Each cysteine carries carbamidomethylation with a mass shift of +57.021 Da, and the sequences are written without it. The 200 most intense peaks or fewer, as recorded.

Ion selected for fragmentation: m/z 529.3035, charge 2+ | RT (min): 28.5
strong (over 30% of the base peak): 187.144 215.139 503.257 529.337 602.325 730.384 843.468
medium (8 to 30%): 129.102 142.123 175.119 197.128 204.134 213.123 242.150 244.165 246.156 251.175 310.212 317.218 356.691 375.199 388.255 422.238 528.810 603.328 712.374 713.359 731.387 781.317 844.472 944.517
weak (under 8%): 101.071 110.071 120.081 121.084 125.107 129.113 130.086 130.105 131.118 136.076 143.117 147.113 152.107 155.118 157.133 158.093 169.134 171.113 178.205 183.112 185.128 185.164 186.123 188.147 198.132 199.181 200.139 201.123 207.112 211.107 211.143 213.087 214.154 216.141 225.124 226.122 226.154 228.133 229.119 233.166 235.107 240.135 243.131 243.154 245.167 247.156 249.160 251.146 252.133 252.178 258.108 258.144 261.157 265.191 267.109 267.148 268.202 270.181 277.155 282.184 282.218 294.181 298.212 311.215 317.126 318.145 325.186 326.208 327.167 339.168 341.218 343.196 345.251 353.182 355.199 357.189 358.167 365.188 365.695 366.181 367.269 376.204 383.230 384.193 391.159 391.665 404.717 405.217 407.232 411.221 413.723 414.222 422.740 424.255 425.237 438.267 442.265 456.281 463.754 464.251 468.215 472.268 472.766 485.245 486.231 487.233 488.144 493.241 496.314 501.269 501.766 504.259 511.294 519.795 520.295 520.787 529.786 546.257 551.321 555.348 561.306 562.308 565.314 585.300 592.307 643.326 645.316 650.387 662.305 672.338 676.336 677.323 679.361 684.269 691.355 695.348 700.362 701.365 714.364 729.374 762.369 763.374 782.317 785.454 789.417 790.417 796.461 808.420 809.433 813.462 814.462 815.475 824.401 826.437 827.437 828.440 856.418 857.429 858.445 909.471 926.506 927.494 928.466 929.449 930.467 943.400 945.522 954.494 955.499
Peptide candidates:
1) LTIQVQEAR (high)
Theoretical neutral mass: 1056.5928 Da
Precursor mass error: -0.3 ppm
Share of listed intensity explained: 59%
Bond coverage: 8 of 8
Peak assignments: 175.119 y1 | 246.156 y2 | 375.199 y3 | 503.257 y4 | 252.133 y4++ | 602.325 y5 | 730.384 y6 | 365.695 y6++ | 843.468 y7 | 422.238 y7++ | 944.517 y8 | 215.139 b2 | 456.281 b4 | 555.348 b5 | 158.093 y1-NH3 | 357.189 y3-H2O | 485.245 y4-H2O | 486.231 y4-NH3 | 585.300 y5-NH3 | 712.374 y6-H2O | 713.359 y6-NH3 | 356.691 y6-H2O++ | 826.437 y7-NH3 | 413.723 y7-NH3++ | 926.506 y8-H2O | 927.494 y8-NH3 | 463.754 y8-H2O++ | 197.128 b2-H2O | 310.212 b3-H2O | 438.267 b4-H2O | 187.144 a2 | 520.295 p-H2O++ | 520.787 p-NH3++ | 200.139 internal-QV-CO | 214.154 internal-IQ-CO | 228.133 internal-QV | 242.150 internal-IQ | 258.108 internal-QE | 325.186 internal-TIQ-H2O | 341.218 internal-IQV | 343.196 internal-TIQ | 442.265 internal-TIQV | 101.071 Imm-Q | 129.113 Imm-R | 188.147 a2 isotope | 198.132 b2-H2O isotope | 216.141 b2 isotope | 243.154 internal-IQ isotope | 247.156 y2 isotope | 311.215 b3-H2O isotope | 376.204 y3 isotope | 414.222 y7-NH3++ isotope | 422.740 y7++ isotope | 464.251 y8-H2O++ isotope | 487.233 y4-NH3 isotope | 504.259 y4 isotope | 603.328 y5 isotope | 714.364 y6-NH3 isotope | 731.387 y6 isotope | 827.437 y7-NH3 isotope | 828.440 y7-NH3 2nd isotope | 844.472 y7 isotope | 945.522 y8 isotope

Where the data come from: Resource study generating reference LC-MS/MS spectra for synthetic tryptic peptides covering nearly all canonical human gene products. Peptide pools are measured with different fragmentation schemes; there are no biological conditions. Recorded for this sample: run type: standard. Fragmentation | HCD. No biological sample was used; the peptides were synthesised.